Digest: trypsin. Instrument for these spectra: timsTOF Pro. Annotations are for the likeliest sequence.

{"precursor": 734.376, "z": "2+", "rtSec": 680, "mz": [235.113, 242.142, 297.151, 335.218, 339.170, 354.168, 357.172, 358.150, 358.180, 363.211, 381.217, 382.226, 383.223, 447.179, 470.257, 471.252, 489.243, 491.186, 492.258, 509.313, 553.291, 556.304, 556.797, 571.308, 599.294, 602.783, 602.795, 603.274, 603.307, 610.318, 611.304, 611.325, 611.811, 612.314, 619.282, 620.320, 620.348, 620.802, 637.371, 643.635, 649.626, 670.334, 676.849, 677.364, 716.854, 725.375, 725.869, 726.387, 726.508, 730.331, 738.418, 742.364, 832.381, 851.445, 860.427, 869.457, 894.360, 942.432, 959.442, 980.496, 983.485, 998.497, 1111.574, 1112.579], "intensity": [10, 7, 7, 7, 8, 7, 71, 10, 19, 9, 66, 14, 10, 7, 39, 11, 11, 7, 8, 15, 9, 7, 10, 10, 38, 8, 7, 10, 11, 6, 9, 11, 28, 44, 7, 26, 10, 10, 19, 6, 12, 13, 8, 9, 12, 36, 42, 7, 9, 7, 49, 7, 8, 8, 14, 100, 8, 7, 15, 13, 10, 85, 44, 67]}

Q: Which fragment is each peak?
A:
381.22 → y3 +PHK
509.31 → y4 +K
637.37 → y5 +Q
738.42 → y6 +T
869.46 → y7 +M
998.50 → y8 +E
1111.57 → y9 +L
556.30 → y9 2+
620.32 → y10 2+ +Q
357.17 → b3 +DLQ
470.26 → b4 +L
599.29 → b5 +E
730.33 → b6 +M
959.44 → b8 +TQ
363.21 → y3-H2O
620.35 → y5-NH3
851.45 → y7-H2O
980.50 → y8-H2O
611.33 → y10-H2O 2+
611.81 → y10-NH3 2+
725.38 → p-H2O 2+
725.87 → p-NH3 2+
489.24 → internal MTQK

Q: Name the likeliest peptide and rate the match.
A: DLQLEMTQKPHK (high, 99%)

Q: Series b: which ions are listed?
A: b3, b4, b5, b6 and b8.

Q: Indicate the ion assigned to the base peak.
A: At m/z 869.457: y7, corresponding to the last 7 residues (MTQKPHK), charge 1+.

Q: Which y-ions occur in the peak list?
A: y3, y4, y5, y6, y7, y8, y9 and y10.